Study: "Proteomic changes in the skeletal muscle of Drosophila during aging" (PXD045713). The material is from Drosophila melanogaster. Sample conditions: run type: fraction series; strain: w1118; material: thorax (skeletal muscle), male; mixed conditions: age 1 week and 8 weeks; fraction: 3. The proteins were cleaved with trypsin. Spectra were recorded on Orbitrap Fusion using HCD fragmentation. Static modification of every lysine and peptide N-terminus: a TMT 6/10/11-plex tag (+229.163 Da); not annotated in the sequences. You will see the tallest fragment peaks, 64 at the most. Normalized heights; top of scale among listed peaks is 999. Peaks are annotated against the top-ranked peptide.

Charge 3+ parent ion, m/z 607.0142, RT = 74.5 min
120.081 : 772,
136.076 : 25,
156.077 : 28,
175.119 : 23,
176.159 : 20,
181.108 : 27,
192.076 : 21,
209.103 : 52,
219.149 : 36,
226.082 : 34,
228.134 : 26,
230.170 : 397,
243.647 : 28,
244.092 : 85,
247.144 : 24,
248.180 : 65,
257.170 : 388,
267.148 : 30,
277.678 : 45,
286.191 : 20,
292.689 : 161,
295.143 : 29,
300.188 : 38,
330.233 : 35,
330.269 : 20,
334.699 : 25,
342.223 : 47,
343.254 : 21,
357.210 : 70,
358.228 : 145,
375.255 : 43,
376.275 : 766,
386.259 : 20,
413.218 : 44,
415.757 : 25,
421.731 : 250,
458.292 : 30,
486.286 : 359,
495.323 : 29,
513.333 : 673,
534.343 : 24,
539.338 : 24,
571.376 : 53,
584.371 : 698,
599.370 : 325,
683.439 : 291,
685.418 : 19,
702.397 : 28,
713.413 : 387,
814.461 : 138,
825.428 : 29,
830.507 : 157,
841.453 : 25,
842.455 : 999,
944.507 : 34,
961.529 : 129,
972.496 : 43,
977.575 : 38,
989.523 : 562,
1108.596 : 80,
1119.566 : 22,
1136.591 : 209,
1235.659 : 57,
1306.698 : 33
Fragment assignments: 376.275 -> y1 +K, 513.333 -> y2 +H, 257.170 -> y2^2, 584.371 -> y3 +A, 292.689 -> y3^2, 683.439 -> y4 +V, 342.223 -> y4^2, 830.507 -> y5 +F, 415.757 -> y5^2, 977.575 -> y6 +F, 358.228 -> b1 +Q, 486.286 -> b2 +Q, 599.370 -> b3 +L, 713.413 -> b4 +N, 842.455 -> b5 +E, 989.523 -> b6 +F, 1136.591 -> b7 +F, 1235.659 -> b8 +V, 1306.698 -> b9 +A, 495.323 -> y2-H2O, 825.428 -> b5-NH3, 972.496 -> b6-NH3, 1119.566 -> b7-NH3, 330.233 -> a1, 458.292 -> a2, 571.376 -> a3, 685.418 -> a4, 814.461 -> a5, 961.529 -> a6, 1108.596 -> a7, 181.108 -> internal AH-CO, 209.103 -> internal AH, 219.149 -> internal FV-CO, 226.082 -> internal NE-H2O, 228.134 -> internal LN, 244.092 -> internal NE, 247.144 -> internal FV, 267.148 -> internal FF-CO, 295.143 -> internal FF, 120.081 -> imm F, 230.170 -> cleaved tag
ID: QQLNEFFVAHK (0.99)
Molecular formula: C79[13C]8H133N19[15N]2O21; Monoisotopic mass: 1818.0194 Da; Mass error: +0.8 ppm; Backbone bonds with an ion: 10 of 10; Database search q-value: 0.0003; Protein: Serrate RNA effector molecule homolog (Ars2, Q9V9K7); Location: 188-198; Species: Drosophila melanogaster; Precursor neutral mass: 1818.021 Da